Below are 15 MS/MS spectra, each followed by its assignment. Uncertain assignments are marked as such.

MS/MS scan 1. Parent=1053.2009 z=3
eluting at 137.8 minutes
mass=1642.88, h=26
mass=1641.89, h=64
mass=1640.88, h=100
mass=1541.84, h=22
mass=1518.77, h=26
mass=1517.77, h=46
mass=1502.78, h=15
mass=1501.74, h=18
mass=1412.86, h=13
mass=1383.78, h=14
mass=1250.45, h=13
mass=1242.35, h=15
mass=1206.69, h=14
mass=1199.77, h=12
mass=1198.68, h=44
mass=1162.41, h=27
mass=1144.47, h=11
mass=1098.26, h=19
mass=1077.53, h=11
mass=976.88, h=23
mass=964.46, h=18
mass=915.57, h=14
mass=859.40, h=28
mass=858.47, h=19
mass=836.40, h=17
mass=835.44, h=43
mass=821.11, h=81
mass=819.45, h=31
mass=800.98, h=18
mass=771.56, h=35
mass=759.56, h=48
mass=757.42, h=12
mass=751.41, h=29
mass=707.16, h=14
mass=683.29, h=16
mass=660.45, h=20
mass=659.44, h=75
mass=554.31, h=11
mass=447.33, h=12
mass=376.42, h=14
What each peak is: 376.42 y_1, 447.33 y_2, 835.44 y_5, 964.46 y_6, 1077.53 y_7, 1206.69 y_8, 1517.77 y_11, 759.56 y_11(2+), 757.42 b_5, 858.47 b_6, 915.57 b_7, 1198.68 b_10, 1412.86 b_12, 707.16 b_12(2+), 1541.84 b_13, 771.56 b_13(2+), 1640.88 b_14, 821.11 b_14(2+), 976.88 b_17(2+), 1162.41 b_20(2+), 1242.35 b_21(2+), 836.40 y_5 M+1, 1199.77 b_10 M+1, 1518.77 y_11 M+1, 1641.89 b_14 M+1
Peptide: [TMT6plex]-LEGDLTGPSVDVEVPDVELEC[Carbamidomethyl]P[Oxidation]DAK[TMT6plex] (confidence 60%)
Measured neutral mass: 3156.581 Da

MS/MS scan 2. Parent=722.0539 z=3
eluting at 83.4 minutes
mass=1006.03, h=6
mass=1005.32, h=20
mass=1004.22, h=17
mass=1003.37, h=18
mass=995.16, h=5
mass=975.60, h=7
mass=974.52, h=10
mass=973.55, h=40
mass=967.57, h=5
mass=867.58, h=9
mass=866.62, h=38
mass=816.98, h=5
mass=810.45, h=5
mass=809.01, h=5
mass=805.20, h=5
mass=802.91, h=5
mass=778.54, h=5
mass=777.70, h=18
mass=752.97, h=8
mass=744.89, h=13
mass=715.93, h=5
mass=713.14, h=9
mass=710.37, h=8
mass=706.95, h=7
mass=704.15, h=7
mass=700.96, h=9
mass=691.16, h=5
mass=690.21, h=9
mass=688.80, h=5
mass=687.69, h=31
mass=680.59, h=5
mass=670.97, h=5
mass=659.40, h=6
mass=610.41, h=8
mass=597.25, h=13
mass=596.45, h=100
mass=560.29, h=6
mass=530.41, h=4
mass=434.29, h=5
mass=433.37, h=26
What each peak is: 433.37 y_2, 973.55 y_7, 810.45 y_11(2+), 596.45 b_6(2+), 680.59 b_8(2+), 744.89 b_9(2+), 809.01 b_10(2+), 866.62 b_11(2+), 659.40 y_4-NH3, 434.29 y_2 M+1, 974.52 y_7 M+1
Peptide: [TMT6plex]-WESSK[TMT6plex]DPAEQN[Deamidated]GK[TMT6plex] (confidence 98%)
Chemical formula: C86[13C]12H153N20[15N]3O31 | Species: Homo sapiens | Measured neutral mass: 2163.140 Da

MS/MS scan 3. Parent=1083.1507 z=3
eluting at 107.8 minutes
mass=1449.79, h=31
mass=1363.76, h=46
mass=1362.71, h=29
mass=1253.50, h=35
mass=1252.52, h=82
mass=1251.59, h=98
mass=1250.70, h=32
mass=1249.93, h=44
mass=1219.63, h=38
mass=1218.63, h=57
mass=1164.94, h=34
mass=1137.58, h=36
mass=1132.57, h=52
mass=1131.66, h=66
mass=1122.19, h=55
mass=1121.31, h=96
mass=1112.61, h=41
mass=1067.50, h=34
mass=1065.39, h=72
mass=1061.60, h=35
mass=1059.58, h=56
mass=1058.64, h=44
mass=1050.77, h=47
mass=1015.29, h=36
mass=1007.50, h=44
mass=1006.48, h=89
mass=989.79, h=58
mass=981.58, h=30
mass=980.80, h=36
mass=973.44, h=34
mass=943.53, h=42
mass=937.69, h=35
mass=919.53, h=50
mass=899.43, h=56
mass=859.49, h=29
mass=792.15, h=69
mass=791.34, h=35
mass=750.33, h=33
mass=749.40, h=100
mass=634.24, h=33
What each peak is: 634.24 y_6, 749.40 y_7, 919.53 y_9, 1006.48 y_10, 1137.58 y_11, 1251.59 y_12, 859.49 b_5, 1131.66 b_8, 1218.63 b_9, 1362.71 b_11, 1449.79 b_12, 750.33 y_7 M+1, 1007.50 y_10 M+1, 1132.57 b_8 M+1, 1219.63 b_9 M+1, 1252.52 y_12 M+1
Peptide: [TMT6plex]-LEQQMNSASGSSSNGSSINMSGIDN[Deamidated]GEGTR isolated at M+2 (confidence 65%)
Measured neutral mass: 3246.430 Da (M+2 peak)

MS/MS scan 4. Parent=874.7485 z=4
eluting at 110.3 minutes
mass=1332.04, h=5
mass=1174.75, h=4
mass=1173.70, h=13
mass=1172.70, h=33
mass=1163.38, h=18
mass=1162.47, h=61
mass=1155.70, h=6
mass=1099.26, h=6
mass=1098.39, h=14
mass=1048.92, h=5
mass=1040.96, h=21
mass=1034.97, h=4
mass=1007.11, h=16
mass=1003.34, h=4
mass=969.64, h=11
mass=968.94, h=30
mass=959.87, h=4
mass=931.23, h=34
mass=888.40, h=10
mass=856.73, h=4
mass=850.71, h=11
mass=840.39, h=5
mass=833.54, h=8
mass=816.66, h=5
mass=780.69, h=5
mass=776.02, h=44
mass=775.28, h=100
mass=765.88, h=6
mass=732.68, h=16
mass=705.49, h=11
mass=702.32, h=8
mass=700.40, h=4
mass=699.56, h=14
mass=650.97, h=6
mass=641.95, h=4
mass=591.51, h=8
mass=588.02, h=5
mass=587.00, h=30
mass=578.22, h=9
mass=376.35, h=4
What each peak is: 376.35 y_1, 705.49 y_4, 833.54 y_5, 1172.70 y_8, 587.00 y_8(2+), 650.97 y_9(2+), 780.69 y_11(2+), 699.56 b_14(3+), 1098.39 b_15(2+), 732.68 b_15(3+), 1162.47 b_16(2+), 775.28 b_16(3+), 850.71 b_18(3+), 1332.04 b_19(2+), 888.40 b_19(3+), 1007.11 b_22(3+), 1040.96 b_23(3+), 1155.70 y_8-NH3, 959.87 b_13-H2O(2+), 968.94 b_13(2+) or b_21(3+), 1173.70 y_8 M+1
Peptide: [TMT6plex]-K[TMT6plex]RPLLDNQVINSVC[Carbamidomethyl]VQPELQNNTK[TMT6plex] isolated at M+1 (confidence 85%); or [TMT6plex]-K[TMT6plex]RPLLDNQVIN[Deamidated]SVC[Carbamidomethyl]VQPELQNNTK[TMT6plex] (confidence 5%); or [TMT6plex]-K[TMT6plex]RPLLDN[Deamidated]QVINSVC[Carbamidomethyl]VQPELQNNTK[TMT6plex] (confidence 5%)
Chemical formula: C143[13C]12H263N40[15N]3O45S | Species: Homo sapiens | Measured neutral mass: 3494.965 Da (M+1 peak)

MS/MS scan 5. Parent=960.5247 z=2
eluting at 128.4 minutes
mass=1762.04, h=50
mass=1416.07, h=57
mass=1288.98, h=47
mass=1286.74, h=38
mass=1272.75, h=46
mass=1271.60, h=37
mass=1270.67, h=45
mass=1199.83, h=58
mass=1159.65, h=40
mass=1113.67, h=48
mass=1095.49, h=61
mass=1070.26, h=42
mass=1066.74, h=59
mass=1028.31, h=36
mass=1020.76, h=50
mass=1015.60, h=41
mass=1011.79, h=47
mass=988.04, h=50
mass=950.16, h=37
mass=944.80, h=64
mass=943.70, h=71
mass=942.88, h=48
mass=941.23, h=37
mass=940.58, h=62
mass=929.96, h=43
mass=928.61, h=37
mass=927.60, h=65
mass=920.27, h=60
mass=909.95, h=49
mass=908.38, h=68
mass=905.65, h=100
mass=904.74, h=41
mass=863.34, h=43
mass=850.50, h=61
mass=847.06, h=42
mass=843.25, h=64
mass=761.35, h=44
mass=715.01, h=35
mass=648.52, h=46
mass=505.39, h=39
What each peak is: 648.52 y_4, 761.35 y_5, 908.38 y_6, 1199.83 y_9, 1286.74 y_10, 505.39 b_2, 1011.79 b_7
Peptide: [TMT6plex]-FQQSSFGFLGSQK[TMT6plex] isolated at M+1 (confidence 98%)
Chemical formula: C83[13C]8H137N19[15N]2O24 | Species: Homo sapiens | Measured neutral mass: 1919.035 Da (M+1 peak)

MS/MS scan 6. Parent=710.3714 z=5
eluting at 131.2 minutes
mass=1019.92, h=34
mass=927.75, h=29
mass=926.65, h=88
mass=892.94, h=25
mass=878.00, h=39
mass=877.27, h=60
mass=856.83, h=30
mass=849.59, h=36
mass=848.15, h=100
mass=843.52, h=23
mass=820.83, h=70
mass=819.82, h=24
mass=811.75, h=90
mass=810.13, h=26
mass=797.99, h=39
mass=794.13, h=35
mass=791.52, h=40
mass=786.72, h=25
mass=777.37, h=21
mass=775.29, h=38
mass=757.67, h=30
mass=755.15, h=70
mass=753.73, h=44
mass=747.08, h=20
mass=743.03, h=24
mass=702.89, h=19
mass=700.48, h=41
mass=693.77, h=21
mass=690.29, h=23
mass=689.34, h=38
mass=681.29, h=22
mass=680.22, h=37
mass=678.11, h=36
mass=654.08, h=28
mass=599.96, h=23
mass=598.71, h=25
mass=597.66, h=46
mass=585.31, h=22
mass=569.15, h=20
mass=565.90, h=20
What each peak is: 654.08 y_9(2+), 755.15 y_11(2+), 848.15 y_12(2+), 565.90 y_12(3+), 926.65 b_11(2+), 1019.92 b_12(2+)
Peptide: [TMT6plex]-YQK[TMT6plex]PEEYDQLVWMAIGHQGDHWK[TMT6plex] isolated at M+2 (confidence 65%)
Measured neutral mass: 3546.821 Da (M+2 peak)

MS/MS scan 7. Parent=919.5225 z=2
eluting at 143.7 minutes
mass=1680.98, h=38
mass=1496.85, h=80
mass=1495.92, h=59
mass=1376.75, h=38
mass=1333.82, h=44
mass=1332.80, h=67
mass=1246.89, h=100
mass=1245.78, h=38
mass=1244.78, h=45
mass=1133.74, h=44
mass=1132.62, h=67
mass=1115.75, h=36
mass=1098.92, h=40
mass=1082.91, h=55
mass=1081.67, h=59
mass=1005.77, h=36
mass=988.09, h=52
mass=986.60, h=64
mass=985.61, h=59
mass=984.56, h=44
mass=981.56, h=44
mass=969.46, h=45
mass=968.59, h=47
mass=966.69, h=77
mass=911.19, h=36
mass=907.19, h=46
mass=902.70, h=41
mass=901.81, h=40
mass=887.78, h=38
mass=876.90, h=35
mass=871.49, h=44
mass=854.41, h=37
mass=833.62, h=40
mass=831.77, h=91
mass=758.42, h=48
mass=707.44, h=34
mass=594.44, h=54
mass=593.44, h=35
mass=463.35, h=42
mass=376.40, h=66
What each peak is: 376.40 y_1, 463.35 y_2, 594.44 y_3, 985.61 y_6, 1132.62 y_7, 1245.78 y_8, 1332.80 y_9, 1495.92 y_10, 593.44 b_3, 968.59 b_6, 1081.67 b_7, 1244.78 b_8, 1133.74 y_7 M+1, 1333.82 y_9 M+1
Peptide: [TMT6plex]-IYSLFN[Deamidated]LYMSK[TMT6plex] (confidence 45%)
Measured neutral mass: 1837.030 Da

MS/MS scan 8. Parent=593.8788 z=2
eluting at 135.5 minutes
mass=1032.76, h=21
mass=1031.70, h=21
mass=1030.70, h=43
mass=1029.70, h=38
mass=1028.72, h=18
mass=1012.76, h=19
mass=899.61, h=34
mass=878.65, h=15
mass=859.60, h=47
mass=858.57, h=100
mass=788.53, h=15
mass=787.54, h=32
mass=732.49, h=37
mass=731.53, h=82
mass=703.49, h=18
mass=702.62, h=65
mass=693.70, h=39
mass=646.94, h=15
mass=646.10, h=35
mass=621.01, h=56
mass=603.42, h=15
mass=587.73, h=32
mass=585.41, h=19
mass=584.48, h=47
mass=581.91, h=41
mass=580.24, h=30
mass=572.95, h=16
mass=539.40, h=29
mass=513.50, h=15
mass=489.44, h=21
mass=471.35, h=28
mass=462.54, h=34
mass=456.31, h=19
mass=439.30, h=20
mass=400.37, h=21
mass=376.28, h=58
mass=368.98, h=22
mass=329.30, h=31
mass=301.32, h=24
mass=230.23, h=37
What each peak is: 456.31 y_4, 603.42 y_5, 787.54 y_7, 858.57 y_8, 329.30 b_1, 400.37 b_2, 471.35 b_3, 584.48 b_4, 731.53 b_5, 899.61 b_7, 1012.76 b_8, 439.30 y_4-NH3, 301.32 a_1, 585.41 b_4 M+1, 732.49 b_5 M+1, 788.53 y_7 M+1, 859.60 y_8 M+1
Peptide: [TMT6plex]-VAALFPALR (confidence 99%)
Chemical formula: C54[13C]4H96N13[15N]O12 | Species: Homo sapiens | Measured neutral mass: 1185.743 Da

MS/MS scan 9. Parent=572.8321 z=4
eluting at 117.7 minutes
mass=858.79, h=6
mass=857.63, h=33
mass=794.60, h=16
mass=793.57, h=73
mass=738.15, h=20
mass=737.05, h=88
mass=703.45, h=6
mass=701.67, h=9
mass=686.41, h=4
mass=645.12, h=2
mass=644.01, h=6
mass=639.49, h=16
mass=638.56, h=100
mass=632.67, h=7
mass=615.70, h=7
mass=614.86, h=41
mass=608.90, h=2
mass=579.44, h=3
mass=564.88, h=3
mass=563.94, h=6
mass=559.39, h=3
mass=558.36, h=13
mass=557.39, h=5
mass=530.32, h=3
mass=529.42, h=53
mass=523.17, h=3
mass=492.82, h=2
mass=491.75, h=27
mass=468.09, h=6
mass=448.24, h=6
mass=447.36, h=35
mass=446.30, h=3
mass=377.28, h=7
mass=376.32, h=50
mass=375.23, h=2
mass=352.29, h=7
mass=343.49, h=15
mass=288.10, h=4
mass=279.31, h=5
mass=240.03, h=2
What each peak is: 376.32 y_1, 447.36 y_2, 703.45 y_4, 352.29 y_4(2+), 579.44 b_6(2+), 644.01 b_7(2+), 737.05 b_9(2+), 793.57 b_10(2+), 857.63 b_11(2+), 558.36 y_3-NH3, 686.41 y_4-NH3, 701.67 b_8(2+) or b_2, 377.28 y_1 M+1, 448.24 y_2 M+1, 559.39 y_3-NH3 M+1
Peptide: [TMT6plex]-NK[TMT6plex]LN[Deamidated]DLEDALQQAK[TMT6plex] (confidence 95%)
Chemical formula: C91[13C]12H173N22[15N]3O32 | Species: Homo sapiens | Measured neutral mass: 2287.299 Da

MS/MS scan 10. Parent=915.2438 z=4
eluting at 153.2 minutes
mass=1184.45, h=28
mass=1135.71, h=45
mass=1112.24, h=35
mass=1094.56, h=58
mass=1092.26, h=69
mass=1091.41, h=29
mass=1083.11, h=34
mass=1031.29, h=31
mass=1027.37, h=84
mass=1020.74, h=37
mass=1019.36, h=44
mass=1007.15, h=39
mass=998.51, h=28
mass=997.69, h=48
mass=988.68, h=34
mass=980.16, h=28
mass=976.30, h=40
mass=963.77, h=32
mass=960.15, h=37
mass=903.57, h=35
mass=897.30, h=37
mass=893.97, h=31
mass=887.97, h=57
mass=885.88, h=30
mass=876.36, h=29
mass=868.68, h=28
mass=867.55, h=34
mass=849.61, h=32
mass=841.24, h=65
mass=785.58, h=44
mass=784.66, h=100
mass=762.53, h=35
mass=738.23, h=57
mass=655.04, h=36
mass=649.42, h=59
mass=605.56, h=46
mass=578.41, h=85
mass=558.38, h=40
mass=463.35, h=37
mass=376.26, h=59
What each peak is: 376.26 y_1, 463.35 y_2, 578.41 y_3, 649.42 y_4, 762.53 y_5, 849.61 y_6, 988.68 y_16(2+), 558.38 b_3, 867.55 b_6, 1027.37 b_16(2+), 1091.41 b_17(2+)
Peptide: [TMT6plex]-NLTPVLDNLVQMIQDEESPLQSLSLADSK[TMT6plex] isolated at M+2 (confidence 80%)
Measured neutral mass: 3656.946 Da (M+2 peak)

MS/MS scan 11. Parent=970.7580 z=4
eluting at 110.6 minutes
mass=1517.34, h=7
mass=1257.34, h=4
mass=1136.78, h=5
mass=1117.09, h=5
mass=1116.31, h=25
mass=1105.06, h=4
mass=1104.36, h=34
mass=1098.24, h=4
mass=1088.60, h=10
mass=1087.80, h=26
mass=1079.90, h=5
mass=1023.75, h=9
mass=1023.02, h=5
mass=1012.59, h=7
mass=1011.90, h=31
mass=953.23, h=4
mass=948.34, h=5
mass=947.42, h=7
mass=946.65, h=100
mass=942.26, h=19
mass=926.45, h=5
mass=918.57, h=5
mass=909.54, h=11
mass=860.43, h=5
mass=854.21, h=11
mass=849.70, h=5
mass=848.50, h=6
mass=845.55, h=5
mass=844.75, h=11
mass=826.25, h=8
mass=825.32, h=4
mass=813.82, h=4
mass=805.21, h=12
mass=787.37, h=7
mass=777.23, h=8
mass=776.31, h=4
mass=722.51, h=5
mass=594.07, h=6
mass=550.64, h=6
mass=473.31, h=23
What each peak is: 473.31 y_2, 848.50 y_5, 854.21 y_11(2+), 918.57 y_12(2+), 594.07 b_6(2+), 722.51 b_9(2+), 1087.80 b_15(2+), 1116.31 b_16(2+), 1011.90 b_21(3+), 805.21 y_11-H3PO4(2+), 1104.36 b_24-H3PO4(3+), 844.75 b_11(2+) or b_3, 946.65 p-H3PO4(4+)
Peptide: [TMT6plex]-K[TMT6plex]EQTLQGAEEDEDLEGPPSYK[TMT6plex]PPT[Phospho]PK[TMT6plex] (confidence 80%)
Measured neutral mass: 3879.003 Da

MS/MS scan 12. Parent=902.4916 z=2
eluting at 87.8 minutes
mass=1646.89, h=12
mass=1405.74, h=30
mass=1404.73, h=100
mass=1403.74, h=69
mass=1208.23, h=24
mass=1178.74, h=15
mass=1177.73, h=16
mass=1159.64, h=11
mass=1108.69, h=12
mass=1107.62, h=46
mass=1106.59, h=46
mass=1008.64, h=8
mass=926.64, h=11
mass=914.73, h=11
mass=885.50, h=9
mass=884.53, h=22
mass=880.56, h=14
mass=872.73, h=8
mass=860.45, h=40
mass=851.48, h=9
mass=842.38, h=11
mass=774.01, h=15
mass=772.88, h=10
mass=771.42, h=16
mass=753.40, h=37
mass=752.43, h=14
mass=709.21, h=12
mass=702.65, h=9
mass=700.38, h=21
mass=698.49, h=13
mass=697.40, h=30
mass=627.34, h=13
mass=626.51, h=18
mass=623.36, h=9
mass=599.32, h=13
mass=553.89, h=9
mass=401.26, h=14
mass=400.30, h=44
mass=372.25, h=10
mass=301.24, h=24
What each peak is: 623.36 y_3, 752.43 y_4, 1106.59 y_8, 553.89 y_8(2+), 1177.73 y_9, 1403.74 y_11, 702.65 y_11(2+), 301.24 b_1, 400.30 b_2, 626.51 b_4, 697.40 b_5, 1159.64 y_9-H2O, 372.25 a_2, 851.48 y_5 or b_7, 401.26 b_2 M+1, 698.49 b_5 M+1
Peptide: [TMT6plex]-AVPEAPGTVEC[Carbamidomethyl]SK[TMT6plex] isolated at M+1 (confidence 99%)
Chemical formula: C72[13C]8H133N17[15N]2O25S | Species: Homo sapiens | Measured neutral mass: 1802.969 Da (M+1 peak)

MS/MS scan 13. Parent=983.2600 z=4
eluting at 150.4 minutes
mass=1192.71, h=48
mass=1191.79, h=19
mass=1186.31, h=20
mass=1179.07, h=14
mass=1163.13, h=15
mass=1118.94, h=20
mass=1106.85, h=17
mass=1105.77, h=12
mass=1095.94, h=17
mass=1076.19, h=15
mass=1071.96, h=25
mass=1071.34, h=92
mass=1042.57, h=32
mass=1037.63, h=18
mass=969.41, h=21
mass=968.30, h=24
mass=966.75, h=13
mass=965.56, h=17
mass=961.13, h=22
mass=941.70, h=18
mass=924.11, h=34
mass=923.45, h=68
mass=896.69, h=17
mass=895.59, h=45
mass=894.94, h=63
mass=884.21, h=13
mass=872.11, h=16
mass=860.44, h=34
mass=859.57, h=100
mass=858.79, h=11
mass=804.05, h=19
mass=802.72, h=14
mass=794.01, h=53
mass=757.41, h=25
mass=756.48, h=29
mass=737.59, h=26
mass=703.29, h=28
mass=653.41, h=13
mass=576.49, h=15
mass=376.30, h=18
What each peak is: 376.30 y_1, 576.49 y_3, 1105.77 y_8, 1042.57 y_17(2+), 1071.34 y_18(2+), 1106.85 y_19(2+), 1163.13 y_20(2+), 859.57 b_6, 894.94 b_15(2+), 923.45 b_16(2+), 1076.19 b_19-H2O(2+), 860.44 b_6 M+1
Peptide: [TMT6plex]-DLDQASM[Oxidation]EAVVSLLAGLPLQPEEGDGVELMEAK[TMT6plex] isolated at M+1 (confidence 90%)
Chemical formula: C164[13C]8H284N38[15N]2O59S2 | Species: Homo sapiens | Measured neutral mass: 3929.011 Da (M+1 peak)

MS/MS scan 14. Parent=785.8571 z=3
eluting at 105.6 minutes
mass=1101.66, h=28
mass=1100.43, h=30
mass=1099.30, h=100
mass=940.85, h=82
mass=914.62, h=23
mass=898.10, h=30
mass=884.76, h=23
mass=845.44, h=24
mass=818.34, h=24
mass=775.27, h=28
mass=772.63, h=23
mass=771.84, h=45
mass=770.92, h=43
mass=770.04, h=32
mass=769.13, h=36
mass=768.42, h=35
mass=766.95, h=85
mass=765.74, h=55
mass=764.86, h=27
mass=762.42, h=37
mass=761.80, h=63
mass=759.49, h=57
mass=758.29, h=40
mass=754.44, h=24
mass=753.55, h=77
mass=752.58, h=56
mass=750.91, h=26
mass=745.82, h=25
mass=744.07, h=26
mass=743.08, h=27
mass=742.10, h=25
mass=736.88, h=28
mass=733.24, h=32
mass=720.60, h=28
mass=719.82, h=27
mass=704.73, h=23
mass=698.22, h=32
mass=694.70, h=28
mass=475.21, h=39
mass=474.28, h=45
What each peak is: 914.62 y_10(2+), 884.76 b_4, 704.73 b_9(2+), 940.85 b_11(2+)
Peptide: [TMT6plex]-AIIK[TMT6plex]PVIVDK[TMT6plex]DVK[TMT6plex] isolated at M+1 (confidence 30%)
Measured neutral mass: 2354.549 Da (M+1 peak)

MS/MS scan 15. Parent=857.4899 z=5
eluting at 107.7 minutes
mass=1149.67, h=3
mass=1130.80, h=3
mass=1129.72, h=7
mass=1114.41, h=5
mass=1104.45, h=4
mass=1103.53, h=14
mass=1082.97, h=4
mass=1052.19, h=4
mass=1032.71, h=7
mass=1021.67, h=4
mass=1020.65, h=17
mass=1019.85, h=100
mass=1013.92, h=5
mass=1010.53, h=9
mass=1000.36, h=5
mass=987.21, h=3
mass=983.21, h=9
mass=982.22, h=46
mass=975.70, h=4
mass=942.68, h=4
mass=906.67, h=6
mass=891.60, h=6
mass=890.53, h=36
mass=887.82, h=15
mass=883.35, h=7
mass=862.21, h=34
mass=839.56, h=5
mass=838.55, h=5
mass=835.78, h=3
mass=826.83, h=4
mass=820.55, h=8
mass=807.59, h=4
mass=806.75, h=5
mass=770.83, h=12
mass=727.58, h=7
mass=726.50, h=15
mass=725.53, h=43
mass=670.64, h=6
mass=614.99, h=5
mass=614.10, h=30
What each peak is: 725.53 y_6, 838.55 y_7, 975.70 y_8, 1032.71 y_9, 1129.72 y_10, 614.10 y_11(2+), 987.21 y_19(2+), 942.68 b_7, 887.82 b_19(3+), 982.22 b_22(3+), 1019.85 b_23(3+), 1103.53 b_26(3+), 726.50 y_6 M+1, 1130.80 y_10 M+1
Peptide: [TMT6plex]-ETAPVSQPENK[TMT6plex]PESK[TMT6plex]PGPVGPELPPGHIPIQVIR isolated at M+1 (confidence 90%)
Chemical formula: C185[13C]12H320N47[15N]3O55 | Species: Homo sapiens | Measured neutral mass: 4282.413 Da (M+1 peak)

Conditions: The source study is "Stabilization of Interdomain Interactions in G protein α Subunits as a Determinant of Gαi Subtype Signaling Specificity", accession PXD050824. The analysed material came from Homo sapiens. Digest: trypsin. Mass spectrometer Orbitrap Fusion, fragmentation CID. MS2 resolution: low (0.5 m/z tolerance).